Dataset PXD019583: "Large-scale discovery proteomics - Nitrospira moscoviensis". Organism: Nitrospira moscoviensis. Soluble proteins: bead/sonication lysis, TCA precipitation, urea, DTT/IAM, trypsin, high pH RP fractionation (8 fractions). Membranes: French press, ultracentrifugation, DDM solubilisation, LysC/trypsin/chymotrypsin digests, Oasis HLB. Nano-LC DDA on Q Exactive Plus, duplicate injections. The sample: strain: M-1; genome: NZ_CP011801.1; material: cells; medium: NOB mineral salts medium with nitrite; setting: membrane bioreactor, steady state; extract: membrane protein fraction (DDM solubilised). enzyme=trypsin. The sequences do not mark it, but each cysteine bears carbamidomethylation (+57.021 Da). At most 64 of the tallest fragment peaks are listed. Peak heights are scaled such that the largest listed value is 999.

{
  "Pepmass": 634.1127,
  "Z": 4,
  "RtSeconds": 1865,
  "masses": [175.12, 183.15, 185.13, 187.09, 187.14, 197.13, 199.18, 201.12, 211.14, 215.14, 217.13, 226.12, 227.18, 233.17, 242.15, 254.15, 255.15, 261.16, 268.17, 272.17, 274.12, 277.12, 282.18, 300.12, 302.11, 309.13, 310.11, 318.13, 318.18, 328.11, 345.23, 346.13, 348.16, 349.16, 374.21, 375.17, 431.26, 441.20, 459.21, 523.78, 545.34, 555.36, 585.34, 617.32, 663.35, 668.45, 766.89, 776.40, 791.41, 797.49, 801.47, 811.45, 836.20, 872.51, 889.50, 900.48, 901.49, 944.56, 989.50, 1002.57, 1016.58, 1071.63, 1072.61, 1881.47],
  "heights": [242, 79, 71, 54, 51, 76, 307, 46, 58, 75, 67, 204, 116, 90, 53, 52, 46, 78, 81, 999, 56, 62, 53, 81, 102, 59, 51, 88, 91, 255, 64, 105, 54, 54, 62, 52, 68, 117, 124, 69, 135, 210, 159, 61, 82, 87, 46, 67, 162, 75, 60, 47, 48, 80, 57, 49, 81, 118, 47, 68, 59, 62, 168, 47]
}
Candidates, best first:
1. LLAANHLTPAIFEAAQAKEILGNK, 90%
Mods: none | Bond coverage: 8 of 23 | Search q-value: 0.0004 | Source protein: Putative Peptidyl-prolyl cis-trans isomerase D (NITMOv2_0866, A0A0K2G8J9) | Observed mass: 2532.422 Da
Peak identities:
ion	m/z
a2	199.18
b2	227.18
y2	261.16
y3	318.18
y4	431.26
y7	801.47
y8	872.51
b10	1002.57
y10	1071.63